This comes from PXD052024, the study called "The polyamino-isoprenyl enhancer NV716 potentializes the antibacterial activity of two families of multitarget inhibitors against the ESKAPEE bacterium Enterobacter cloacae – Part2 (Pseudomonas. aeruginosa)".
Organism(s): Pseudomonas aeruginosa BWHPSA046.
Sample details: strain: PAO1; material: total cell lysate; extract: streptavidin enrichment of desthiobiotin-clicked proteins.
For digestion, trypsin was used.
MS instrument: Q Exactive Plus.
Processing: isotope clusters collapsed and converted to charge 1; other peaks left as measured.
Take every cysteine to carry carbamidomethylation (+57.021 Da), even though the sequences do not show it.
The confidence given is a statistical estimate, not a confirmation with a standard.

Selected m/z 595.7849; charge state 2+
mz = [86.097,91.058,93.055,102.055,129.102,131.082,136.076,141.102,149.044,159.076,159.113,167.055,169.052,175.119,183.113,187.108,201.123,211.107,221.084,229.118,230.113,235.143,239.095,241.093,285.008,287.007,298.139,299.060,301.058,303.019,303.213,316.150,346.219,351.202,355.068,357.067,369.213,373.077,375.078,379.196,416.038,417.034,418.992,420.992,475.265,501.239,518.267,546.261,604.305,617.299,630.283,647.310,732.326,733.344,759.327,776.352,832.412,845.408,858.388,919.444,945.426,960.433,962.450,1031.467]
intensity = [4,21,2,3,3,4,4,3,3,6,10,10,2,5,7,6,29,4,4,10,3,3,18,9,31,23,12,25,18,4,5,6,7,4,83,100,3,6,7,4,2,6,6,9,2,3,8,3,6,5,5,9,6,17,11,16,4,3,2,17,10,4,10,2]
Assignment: EVSVEEGDK(carb)R
Match confidence: 0.85
Other candidates: another sequence or form (confidence 0.15)
Formula: C47H79N15O21 | Matched intensity: 22% | Cleavages seen: 7 of 9 | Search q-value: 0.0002
Peak annotations: 102.055 [a1] | 175.119 [y1] | 201.123 [a2] | 211.107 [b2-H2O] | 229.118 [b2] | 298.139 [b3-H2O] | 316.150 [b3] | 346.219 [y2] | 501.239 [y4-NH3] | 518.267 [y4] | 630.283 [y5-NH3] | 647.310 [y5] | 759.327 [y6-NH3] | 776.352 [y6] | 858.388 [y7-NH3] | 945.426 [y8-NH3] | 962.450 [y8]